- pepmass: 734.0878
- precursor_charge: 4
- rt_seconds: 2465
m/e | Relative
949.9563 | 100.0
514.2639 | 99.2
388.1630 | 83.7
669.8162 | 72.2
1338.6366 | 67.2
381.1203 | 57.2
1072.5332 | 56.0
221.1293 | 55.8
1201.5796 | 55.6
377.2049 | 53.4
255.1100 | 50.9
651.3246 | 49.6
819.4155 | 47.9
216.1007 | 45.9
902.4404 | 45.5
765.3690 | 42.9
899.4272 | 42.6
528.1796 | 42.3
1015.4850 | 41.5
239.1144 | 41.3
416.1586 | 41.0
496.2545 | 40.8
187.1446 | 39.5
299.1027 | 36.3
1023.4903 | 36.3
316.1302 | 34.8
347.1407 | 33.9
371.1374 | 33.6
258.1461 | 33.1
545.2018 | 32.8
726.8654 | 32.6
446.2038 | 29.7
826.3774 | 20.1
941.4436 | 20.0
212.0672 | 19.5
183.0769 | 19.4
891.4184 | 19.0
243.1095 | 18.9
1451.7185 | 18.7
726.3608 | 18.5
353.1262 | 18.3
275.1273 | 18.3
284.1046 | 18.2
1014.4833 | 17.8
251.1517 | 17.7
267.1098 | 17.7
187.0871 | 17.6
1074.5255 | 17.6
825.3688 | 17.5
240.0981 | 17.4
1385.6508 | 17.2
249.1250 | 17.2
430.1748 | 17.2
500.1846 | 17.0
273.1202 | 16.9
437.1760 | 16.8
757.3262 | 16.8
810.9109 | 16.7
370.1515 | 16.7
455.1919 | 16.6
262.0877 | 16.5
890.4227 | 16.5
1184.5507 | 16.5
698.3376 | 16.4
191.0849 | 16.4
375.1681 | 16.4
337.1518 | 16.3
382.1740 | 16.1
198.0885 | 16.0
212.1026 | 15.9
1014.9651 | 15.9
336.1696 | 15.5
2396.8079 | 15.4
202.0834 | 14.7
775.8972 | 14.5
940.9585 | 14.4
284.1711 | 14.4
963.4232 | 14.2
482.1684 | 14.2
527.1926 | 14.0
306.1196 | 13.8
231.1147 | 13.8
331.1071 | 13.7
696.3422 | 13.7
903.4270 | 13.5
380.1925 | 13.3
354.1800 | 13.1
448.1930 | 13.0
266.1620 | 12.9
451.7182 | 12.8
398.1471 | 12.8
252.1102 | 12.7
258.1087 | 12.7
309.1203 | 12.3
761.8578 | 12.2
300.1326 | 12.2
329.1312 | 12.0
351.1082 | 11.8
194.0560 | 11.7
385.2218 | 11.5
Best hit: (+27.99)-SNWEAGNTFTC(+57.02)SVLHEGLHNHHTEK
Estimated confidence: 0.25
Close rivals: S(+27.99)NWEAGNTFTC(+57.02)SVLHEGLHNHHTEK, 0.20; SNWEAGNT(+27.99)FTC(+57.02)SVLHEGLHNHHTEK, 0.05
Neutral mass: 2932.322 Da
Annotated peaks for the first candidate:
198.0885,NT-H2O internal
202.0834,a2
212.0672,b2-H2O
216.1007,NT internal
239.1144,HT internal
240.0981,EAG-H2O internal
243.1095,AGN internal
249.1250,y4-NH3^2
251.1517,LH internal
252.1102,HN internal
255.1100,GNT-H2O internal
258.1087,EAG internal
258.1461,y2-H2O
262.0877,TC(+57.02) internal
267.1098,HE internal
273.1202,GNT internal
275.1273,HH internal
316.1302,WE internal
329.1312,C(+57.02)SV-H2O internal
347.1407,C(+57.02)SV internal
377.2049,y3
380.1925,LHE internal
388.1630,a3
398.1471,b3-H2O
416.1586,b3
430.1748,NWE internal
451.7182,y7^2
496.2545,y4-H2O
514.2639,y4
527.1926,b4-H2O
528.1796,b4-NH3
545.2018,b4
651.3246,y5
669.8162,y11^2
726.3608,y12^2
726.8654,y12^2 13C
765.3690,y6
775.8972,y13^2
810.9109,y14-NH3^2
819.4155,y14^2
890.4227,y15-H2O^2
899.4272,y15^2
940.9585,y16-H2O^2
941.4436,y16-NH3^2
949.9563,y16^2
1014.4833,y17-H2O^2
1014.9651,y17-NH3^2
1023.4903,y17^2
1072.5332,y9
1184.5507,y10-NH3
1201.5796,y10
1338.6366,y11
1451.7185,y12

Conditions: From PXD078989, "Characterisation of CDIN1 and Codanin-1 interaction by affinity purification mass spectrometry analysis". In terms of species, the sample is from Homo sapiens. The sample: strain: HUDEP-2. Proteolysis was carried out with trypsin. Acquisition: HCD on Q Exactive.